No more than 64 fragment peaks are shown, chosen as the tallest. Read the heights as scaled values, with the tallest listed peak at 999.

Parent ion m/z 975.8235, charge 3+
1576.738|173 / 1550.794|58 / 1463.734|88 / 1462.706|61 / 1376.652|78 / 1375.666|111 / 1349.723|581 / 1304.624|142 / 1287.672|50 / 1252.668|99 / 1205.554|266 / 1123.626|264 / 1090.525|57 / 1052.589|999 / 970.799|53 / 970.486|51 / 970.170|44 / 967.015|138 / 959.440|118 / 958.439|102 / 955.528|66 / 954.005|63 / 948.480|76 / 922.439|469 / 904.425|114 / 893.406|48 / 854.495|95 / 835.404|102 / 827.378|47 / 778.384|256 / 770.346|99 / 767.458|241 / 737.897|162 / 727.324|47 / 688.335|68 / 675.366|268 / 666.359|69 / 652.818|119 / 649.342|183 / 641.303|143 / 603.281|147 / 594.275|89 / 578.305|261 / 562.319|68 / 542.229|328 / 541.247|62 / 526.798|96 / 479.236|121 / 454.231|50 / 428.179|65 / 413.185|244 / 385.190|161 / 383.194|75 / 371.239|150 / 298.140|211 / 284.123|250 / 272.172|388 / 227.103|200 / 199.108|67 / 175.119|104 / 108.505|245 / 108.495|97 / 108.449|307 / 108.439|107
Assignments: y9 (1052.589); y12 (1349.723); b10 (922.439); y2 (272.172); y12²⁺ (675.366); b13 (1205.554); y10 (1123.626); b6 (578.305); b8 (778.384); int. PAD (284.123); y6 (767.458); int. PEA (298.140); int. PE (227.103); b7 (649.342); b17 (1576.738); y3 (371.239); b13²⁺ (603.281); b14 (1304.624); b5 (479.236); b14²⁺ (652.818); b10-H2O (904.425); b15 (1375.666); y1 (175.119); b9 (835.404); y11 (1252.668); y9²⁺ (526.798); y7 (854.495); b13-H2O²⁺ (594.275); int. PADV (383.194); y12-H2O²⁺ (666.359); b15²⁺ (688.335); y10²⁺ (562.319); int. PT (199.108); y8 (955.528); int. SNPE (428.179); b16 (1462.706); y14 (1550.794); b12 (1090.525); int. PADVA (454.231); b19-NH3²⁺ (893.406)
Ranked matches: {"HGGNIVAEGSPADVASNPEAPTSPWLVPR": "99%"}
Chemical formula: C128H197N37O42; Bonds covered: 21 of 28; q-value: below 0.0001; Source protein: UvrABC system protein A (Amuc_1452, B2UL01); Precursor neutral mass: 2924.449 Da; Stretches of unproven order: H1-I5, P11-A12, P24-L26

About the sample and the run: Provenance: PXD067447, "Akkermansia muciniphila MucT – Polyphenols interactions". Sample: Akkermansia muciniphila ATCC BAA-835. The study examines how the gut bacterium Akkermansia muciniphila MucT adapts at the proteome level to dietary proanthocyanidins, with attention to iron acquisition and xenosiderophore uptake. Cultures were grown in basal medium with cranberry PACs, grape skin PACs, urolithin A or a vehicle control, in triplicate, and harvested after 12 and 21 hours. Recorded for this sample: strain: MucT (ATCC BAA-835); material: cells; medium: basal medium; treatment: vehicle control; time: 12 h. For digestion, trypsin was used. Recorded with HCD fragmentation (instrument: Orbitrap Exploris 480).